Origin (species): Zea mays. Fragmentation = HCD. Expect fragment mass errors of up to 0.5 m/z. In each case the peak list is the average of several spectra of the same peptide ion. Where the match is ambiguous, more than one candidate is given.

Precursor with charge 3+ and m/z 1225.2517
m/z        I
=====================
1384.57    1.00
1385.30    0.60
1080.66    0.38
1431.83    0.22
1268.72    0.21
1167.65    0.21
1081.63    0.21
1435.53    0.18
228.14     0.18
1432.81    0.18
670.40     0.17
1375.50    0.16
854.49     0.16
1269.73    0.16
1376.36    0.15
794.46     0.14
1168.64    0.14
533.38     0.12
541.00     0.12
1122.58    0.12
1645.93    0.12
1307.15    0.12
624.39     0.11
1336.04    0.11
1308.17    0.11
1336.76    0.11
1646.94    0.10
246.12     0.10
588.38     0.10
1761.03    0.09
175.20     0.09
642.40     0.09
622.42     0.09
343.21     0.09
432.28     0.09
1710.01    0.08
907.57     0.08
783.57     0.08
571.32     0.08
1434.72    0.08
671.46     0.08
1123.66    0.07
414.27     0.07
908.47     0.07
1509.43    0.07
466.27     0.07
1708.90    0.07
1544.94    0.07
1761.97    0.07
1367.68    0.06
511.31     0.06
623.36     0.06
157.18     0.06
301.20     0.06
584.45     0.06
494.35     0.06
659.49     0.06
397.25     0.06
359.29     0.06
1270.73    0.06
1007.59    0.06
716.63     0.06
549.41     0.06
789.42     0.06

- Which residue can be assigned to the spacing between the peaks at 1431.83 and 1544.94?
  With a residue mass of 113.08, leucine or isoleucine (L/I) matches the gap of 113.11.

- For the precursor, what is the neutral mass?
  (m/z − 1.00728) × 3 = 3672.733 Da.

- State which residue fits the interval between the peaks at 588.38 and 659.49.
  The gap is 71.11, which matches alanine (A), residue mass 71.04.

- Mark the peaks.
  175.20 y1, 432.28 y3, 533.38 y4, 670.40 y5, 783.57 y6, 854.49 y7, 1080.66 y9, 541.00 y9²⁺, 1167.65 y10, 584.45 y10²⁺, 1268.72 y11, 1431.83 y12, 716.63 y12²⁺, 1544.94 y13, 1645.93 y14, 1761.03 y15, 1307.15 y23²⁺, 1336.04 y24²⁺, 1384.57 y25²⁺, 1434.72 y26²⁺, 359.29 b4, 588.38 b6, 659.49 b7, 907.57 b9, 414.27 y3-H2O, 571.32 b6-NH3, 642.40 b7-NH3, 789.42 b8-NH3, 228.14 b3-H2O or y2-H2O, 246.12 b3 or y2, 671.46 y5 13C, 1081.63 y9 13C, 1168.64 y10 13C, 1269.73 y11 13C, 1432.81 y12 13C, 1646.94 y14 13C, 1761.97 y15 13C

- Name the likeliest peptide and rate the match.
  SSALNDAFTPGPELQGDNVDTLYTSPEALHTWAR (0.98)

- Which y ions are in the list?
  y1, y3, y4, y5, y6, y7, y9, y10, y11, y12, y13, y14, y15, y23, y24, y25 and y26.

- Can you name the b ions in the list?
  b4, b6, b7 and b9.

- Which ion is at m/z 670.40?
  The m/z 670.40 peak is y5, meaning the last 5 residues (HTWAR), charge 1+.